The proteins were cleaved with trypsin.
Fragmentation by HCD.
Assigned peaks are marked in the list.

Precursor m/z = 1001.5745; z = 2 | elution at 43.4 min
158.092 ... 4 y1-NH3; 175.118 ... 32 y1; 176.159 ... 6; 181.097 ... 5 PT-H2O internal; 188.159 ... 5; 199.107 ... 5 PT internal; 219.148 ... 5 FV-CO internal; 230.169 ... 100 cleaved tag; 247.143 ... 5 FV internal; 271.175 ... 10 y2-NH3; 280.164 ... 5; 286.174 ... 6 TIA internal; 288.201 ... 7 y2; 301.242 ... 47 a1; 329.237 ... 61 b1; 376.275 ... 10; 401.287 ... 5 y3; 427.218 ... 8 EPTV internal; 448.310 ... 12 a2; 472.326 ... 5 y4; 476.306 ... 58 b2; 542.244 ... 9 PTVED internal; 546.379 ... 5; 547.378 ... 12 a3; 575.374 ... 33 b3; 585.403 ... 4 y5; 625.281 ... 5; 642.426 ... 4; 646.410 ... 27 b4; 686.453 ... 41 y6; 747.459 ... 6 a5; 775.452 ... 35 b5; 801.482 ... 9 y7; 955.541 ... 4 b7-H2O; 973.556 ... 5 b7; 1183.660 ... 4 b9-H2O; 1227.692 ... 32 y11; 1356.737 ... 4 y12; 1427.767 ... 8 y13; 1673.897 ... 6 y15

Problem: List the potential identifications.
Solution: [TMT6plex]-VFVAEPTVEDTIAILR
Match probability: 90%

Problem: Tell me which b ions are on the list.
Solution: b1, b2, b3, b4, b5 and b7.